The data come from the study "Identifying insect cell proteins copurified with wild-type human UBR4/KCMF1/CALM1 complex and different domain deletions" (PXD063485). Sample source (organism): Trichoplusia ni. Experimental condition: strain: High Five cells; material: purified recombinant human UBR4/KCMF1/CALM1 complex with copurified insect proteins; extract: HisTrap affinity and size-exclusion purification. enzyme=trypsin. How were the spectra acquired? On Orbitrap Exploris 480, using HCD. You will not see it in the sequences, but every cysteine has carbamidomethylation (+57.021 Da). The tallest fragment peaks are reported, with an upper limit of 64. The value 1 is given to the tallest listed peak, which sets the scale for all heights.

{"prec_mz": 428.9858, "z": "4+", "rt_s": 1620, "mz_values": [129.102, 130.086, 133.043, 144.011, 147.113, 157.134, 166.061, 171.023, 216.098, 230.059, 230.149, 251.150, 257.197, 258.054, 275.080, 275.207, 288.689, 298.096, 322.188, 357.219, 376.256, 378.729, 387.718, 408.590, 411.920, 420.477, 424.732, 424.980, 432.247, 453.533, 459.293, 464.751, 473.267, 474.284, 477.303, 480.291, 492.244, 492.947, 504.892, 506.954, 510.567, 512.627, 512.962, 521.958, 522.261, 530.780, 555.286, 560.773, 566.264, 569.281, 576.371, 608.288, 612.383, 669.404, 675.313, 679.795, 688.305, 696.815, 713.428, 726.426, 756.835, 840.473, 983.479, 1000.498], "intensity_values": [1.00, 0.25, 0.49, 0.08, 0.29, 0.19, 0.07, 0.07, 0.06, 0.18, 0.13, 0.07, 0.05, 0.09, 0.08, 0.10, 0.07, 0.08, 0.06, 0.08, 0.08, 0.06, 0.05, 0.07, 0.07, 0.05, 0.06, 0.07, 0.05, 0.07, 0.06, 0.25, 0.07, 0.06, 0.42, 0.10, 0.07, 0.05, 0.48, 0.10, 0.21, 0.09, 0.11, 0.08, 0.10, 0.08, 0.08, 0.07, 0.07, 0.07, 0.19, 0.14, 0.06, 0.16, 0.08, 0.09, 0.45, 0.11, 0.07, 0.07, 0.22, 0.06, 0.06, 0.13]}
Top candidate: CNTNIRLQHVTTKK, confident, 99%
Chemical formula: C71H125N25O22S | Precursor error: -0.6 ppm | Share of listed intensity explained: 51% | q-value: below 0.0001 | From protein: Stromal cell-derived factor 2 (LOC113492843, A0A7E5VDG0) | Residues: 99-112 | Species: Trichoplusia ni | Order not fixed by the main ion series: C1-N2, I5-Q8
Peak annotations: 129.102: y1-H2O; 130.086: y1-NH3; 133.043: a1; 147.113: y1; 230.149: y4-H2O(2+); 257.197: y2-H2O; 258.054: b2-NH3; 275.080: b2; 275.207: y2; 288.689: y5(2+); 357.219: y6(2+); 376.256: y3; 408.590: y10(3+); 424.732: p-NH3(4+); 424.980: p-NH3(4+)+i; 459.293: y4-H2O; 477.303: y4; 480.291: y12(3+); 492.244: b8-NH3(2+); 560.773: b9-NH3(2+); 569.281: b9(2+); 576.371: y5; 612.383: y10(2+); 669.404: y11(2+); 713.428: y6; 983.479: b8-NH3; 1000.498: b8